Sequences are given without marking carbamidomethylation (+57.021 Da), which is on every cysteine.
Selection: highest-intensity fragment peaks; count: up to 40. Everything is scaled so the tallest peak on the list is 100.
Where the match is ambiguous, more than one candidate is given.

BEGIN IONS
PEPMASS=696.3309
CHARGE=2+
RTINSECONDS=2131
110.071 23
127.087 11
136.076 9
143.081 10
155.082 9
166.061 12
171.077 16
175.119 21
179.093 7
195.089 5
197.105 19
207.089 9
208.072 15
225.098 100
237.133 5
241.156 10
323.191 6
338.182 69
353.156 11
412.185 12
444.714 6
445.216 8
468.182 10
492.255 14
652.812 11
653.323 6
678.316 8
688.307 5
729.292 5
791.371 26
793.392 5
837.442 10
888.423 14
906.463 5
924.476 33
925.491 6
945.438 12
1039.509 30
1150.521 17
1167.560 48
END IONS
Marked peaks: 175.119 [y_1], 338.182 [y_2], 837.442 [y_7], 924.476 [y_8], 1039.509 [y_9], 1167.560 [y_10], 652.812 [y_11++], 225.098 [b_2], 353.156 [b_3], 468.182 [b_4], 906.463 [y_8-H2O], 207.089 [b_2-H2O], 197.105 [a_2], 110.071 [imm(H)], 136.076 [imm(Y)]
Interpretation: SHQDSGLITDYR
Reliability: 99%
Modifications: none; Theoretical neutral mass: 1390.6477 Da; Error: -0.3 ppm; Bond coverage: 7 of 11; Protein match: Aromatic-L-amino-acid decarboxylase (DDC, P20711); Protein positions: 336-347; Species: Homo sapiens; Order not fixed by the main ion series: G6-D10

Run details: Sampled organism(s): Homo sapiens. Recorded for this sample: material: laser-microdissected kidney biopsy tissue (FFPE); clinical group: idiopathic nephrotic syndrome. Proteins were proteolysed with trypsin. Instrument: Orbitrap Exploris 480; fragmentation: HCD.